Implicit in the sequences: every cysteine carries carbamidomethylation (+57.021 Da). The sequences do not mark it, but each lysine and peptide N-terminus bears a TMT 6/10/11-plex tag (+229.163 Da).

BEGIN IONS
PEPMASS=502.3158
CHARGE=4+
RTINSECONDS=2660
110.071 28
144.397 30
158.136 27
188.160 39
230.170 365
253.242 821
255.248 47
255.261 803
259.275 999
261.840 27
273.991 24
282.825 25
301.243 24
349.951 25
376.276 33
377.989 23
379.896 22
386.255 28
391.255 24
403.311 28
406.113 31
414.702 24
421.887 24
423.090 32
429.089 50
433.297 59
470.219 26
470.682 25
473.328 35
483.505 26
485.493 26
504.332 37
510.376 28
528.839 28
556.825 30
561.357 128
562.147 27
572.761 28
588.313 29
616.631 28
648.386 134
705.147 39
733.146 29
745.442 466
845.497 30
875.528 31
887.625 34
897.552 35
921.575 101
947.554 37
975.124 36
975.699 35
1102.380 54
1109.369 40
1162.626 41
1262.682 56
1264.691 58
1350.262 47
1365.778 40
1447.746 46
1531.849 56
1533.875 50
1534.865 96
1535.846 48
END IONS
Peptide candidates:
  KTESKPSGAGK, probability 90%
Modifications: only the fixed ones | Calculated mass: 2005.2343 Da | Backbone bonds with an ion: 6 of 10 | Organism: Mytilus galloprovincialis | Order not fixed by the main ion series: K1-K5
Marked peaks:
cleaved tag	230.17
y1	376.28
y2	433.30
y3	504.33
y4	561.36
y5	648.39
y6	745.44

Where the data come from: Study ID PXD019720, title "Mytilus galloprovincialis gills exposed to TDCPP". Origin (species): Mytilus galloprovincialis. Experimental condition: run type: fraction series; material: gills; mixed conditions: control, solvent control (acetone) and TDCPP 10 µg/L at 7 and 28 days; extract: high pH reversed-phase peptide fraction; fraction: fraction 7. For digestion, trypsin was used. Mass spectrometer used: LTQ Orbitrap Elite.